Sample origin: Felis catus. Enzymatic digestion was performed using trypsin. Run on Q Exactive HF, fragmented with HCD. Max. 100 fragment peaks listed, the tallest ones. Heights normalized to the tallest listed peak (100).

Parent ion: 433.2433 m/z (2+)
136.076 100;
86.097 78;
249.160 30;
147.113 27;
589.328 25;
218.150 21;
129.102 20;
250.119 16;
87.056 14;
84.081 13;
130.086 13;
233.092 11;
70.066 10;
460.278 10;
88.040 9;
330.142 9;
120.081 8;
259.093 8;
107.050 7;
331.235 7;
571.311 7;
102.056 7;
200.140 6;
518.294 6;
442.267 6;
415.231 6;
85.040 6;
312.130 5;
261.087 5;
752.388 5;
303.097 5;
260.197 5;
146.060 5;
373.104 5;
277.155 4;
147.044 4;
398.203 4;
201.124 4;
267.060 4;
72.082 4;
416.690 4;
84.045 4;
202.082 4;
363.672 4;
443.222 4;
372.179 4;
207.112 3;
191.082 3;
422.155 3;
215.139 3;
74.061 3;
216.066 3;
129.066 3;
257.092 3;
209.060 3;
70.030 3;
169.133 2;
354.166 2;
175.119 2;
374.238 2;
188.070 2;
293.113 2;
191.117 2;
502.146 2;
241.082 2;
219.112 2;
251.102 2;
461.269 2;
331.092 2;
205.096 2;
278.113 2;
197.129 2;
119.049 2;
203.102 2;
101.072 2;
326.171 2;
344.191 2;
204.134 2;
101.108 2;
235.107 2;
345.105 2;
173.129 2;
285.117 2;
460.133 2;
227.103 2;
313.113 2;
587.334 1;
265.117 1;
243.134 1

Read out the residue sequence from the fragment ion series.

Precursor record: m/z 433.2433 | charge 2+ | neutral mass 864.472 Da.

y series (read from the C-terminus; start 19.018, water plus a proton):
y1 147.113: +128.095 = K
y2 260.197: +113.084 = L/I
y3 374.238: +114.041 = N
y4 461.269: +87.031 = S
y5 518.294: +57.025 = G
y6 589.328: +71.034 = A
y7 752.388: +163.060 = Y
Subtract the last y ion from the whole peptide (MH+): 113.09 = L/I

Result: LYAGSNIK, 864.471 Da (calculated). Caveat: nothing in these steps tells L from I.

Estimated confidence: secure
Identified fragments:
  84.081 K-NH3 immonium
  86.097 L/I immonium
  87.056 N immonium
  101.072 int(AG-CO)
  101.108 K immonium
  129.066 int(AG)
  129.102 y1-H2O
  130.086 y1-NH3
  136.076 Y immonium
  147.113 y1
  202.082 int(SN)
  207.112 int(YA-CO)
  235.107 int(YA)
  249.160 a2
  260.197 y2
  277.155 b2
  330.142 int(AGSN)
  374.238 y3
  461.269 y4
  518.294 y5
  571.311 y6-H2O
  589.328 y6
  752.388 y7